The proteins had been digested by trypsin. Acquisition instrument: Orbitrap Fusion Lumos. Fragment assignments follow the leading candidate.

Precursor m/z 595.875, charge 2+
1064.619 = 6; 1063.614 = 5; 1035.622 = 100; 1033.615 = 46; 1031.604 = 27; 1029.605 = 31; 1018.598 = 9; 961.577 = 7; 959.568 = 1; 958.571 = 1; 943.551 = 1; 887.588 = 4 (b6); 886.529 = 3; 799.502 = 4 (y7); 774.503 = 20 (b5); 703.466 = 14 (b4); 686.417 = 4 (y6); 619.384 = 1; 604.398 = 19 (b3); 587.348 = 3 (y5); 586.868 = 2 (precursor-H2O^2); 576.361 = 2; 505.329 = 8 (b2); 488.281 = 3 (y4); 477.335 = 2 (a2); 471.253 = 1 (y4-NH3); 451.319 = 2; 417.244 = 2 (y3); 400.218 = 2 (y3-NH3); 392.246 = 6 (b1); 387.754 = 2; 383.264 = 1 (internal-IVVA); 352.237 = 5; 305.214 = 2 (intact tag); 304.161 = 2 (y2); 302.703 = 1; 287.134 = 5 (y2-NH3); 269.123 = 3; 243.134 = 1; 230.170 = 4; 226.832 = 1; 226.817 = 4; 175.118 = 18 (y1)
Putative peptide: (tmtpro)-SIVVAIER
P(correct): 0.99
Molecular formula: C47[13C]7H96N12[15N]2O15 | Calculated monoisotopic mass: 1189.7355 Da | Backbone bonds with an ion: 7 of 7 | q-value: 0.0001